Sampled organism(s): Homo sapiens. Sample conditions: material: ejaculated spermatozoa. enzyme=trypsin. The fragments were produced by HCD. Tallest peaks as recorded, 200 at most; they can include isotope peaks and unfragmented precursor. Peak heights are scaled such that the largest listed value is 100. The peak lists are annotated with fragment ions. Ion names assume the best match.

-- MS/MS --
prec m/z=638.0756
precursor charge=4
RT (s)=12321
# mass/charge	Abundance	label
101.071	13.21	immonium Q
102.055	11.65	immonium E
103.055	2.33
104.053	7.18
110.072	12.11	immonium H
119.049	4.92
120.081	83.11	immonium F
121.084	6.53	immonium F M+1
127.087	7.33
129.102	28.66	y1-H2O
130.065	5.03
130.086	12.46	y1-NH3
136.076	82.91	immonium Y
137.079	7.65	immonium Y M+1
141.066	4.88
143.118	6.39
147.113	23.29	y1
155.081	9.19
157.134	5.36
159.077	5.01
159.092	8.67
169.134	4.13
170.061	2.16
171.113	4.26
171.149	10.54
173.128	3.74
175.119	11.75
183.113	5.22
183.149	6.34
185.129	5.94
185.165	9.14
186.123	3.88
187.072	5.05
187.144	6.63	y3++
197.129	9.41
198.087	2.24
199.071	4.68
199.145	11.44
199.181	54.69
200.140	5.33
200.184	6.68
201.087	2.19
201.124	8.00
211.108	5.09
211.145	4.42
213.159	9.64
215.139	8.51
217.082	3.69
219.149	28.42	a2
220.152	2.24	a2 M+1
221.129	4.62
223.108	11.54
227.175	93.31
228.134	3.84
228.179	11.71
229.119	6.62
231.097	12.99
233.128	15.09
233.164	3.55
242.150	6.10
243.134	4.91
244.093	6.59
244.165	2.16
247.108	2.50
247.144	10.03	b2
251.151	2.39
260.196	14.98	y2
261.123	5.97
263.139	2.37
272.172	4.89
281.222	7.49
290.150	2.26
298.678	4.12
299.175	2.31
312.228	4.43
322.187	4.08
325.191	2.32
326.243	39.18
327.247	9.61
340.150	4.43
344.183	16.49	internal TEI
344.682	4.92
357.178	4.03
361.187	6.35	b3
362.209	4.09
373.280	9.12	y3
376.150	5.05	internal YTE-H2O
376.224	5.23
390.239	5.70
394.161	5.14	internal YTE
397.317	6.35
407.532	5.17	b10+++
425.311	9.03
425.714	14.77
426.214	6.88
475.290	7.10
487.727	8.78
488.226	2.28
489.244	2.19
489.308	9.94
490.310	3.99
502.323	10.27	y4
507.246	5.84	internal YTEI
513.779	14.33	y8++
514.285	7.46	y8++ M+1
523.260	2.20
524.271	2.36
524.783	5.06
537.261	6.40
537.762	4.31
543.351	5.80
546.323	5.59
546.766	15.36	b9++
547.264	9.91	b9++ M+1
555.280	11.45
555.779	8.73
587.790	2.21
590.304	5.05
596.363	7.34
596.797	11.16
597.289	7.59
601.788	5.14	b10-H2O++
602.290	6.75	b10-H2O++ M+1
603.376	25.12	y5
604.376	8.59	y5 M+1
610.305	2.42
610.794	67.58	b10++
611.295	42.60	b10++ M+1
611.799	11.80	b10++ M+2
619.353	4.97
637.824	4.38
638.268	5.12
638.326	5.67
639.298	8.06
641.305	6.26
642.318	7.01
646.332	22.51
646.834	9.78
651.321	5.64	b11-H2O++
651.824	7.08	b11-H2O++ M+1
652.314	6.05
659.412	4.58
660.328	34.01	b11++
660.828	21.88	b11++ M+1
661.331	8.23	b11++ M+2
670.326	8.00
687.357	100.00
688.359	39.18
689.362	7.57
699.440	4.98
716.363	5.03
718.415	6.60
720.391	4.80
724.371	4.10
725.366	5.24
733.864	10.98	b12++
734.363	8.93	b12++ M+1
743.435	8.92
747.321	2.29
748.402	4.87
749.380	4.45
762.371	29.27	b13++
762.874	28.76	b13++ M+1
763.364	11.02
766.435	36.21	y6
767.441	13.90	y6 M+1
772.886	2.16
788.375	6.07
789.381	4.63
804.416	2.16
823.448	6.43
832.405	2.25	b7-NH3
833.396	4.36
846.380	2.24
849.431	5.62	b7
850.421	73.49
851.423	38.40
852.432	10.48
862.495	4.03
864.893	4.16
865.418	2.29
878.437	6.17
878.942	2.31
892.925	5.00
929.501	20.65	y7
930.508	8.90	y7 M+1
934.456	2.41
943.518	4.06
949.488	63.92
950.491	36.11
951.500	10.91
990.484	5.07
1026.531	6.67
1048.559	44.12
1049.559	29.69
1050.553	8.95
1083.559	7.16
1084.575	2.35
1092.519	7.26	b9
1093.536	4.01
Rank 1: FVNLTHHN(deam)QQVFGPYYTEILK
Confidence in the match: 0.45
Runners-up: FVN(deam)LTHHNQQVFGPYYTEILK (0.25); FVNLTHHNQ(deam)QVFGPYYTEILK (0.25)
The site of the modification is ambiguous.
Protein match: T-complex protein 11 homolog (TCP11, Q8WWU5)
Organism: Homo sapiens
Precursor neutral mass: 2548.273 Da